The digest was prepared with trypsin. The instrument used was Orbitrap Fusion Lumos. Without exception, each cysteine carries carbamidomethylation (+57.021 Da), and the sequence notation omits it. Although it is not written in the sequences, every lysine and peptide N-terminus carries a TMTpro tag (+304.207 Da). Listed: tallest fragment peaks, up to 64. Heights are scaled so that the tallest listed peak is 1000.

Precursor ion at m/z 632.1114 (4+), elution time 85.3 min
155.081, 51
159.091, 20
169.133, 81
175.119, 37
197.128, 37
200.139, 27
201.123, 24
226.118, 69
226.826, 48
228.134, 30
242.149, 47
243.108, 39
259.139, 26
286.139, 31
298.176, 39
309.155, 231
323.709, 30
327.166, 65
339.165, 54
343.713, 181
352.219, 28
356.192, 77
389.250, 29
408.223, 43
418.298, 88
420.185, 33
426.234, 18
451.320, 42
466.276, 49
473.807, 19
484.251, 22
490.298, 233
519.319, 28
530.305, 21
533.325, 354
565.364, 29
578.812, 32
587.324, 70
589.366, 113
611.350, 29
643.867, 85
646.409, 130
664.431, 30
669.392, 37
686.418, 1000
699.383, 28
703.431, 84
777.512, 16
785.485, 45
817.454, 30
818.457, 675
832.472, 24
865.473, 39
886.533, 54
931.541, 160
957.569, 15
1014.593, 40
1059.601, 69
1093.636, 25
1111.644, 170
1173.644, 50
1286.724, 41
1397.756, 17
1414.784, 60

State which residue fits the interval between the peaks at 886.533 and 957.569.
The spacing of 71.036 matches alanine (A), whose residue mass is 71.037.

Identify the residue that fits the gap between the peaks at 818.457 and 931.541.
Peak-to-peak difference 113.084; matches leucine or isoleucine (L/I), residue mass 113.084.

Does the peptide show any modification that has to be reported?
The answer is no.

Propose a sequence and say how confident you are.
IDIGDLQNLQPGATVPVTLTR (confidence 0.99)

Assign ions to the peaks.
ion	m/z
y(6)	686.42
b(5)	818.46
b(2)	533.33
y(4)	490.30
y(6)^2	343.71
y(11)	1111.64
b(6)	931.54
b(3)	646.41
y(5)	589.37
b(1)	418.30
b(4)	703.43
VP-CO internal	169.13
LQN internal	356.19
b(7)	1059.60
QP internal	226.12
PGAT internal	327.17
b(10)	1414.78
y(8)	886.53
PG internal	155.08
b(8)	1173.64
LQ internal	242.15
y(7)	785.49
b(9)	1286.72
y(10)	1014.59
QN internal	243.11
TVP internal	298.18
VP internal	197.13
y(6)-NH3	669.39
y(1)	175.12
DIG internal	286.14
NL internal	228.13
y(3)	389.25
y(12)-H2O^2	611.35
NL-CO internal	200.14
y(2)-NH3	259.14
y(11)-H2O	1093.64
TV internal	201.12
QNLQ internal	484.25
PGATV internal	426.23
b(10)-NH3	1397.76
y(9)	957.57

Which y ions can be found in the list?
y1, y3, y4, y5, y6, y7, y8, y9, y10 and y11.

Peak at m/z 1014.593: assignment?
Ion: y(10). m/z: 1014.593. Corresponds to the last 10 residues (GATVPVTLTR), charge 1+.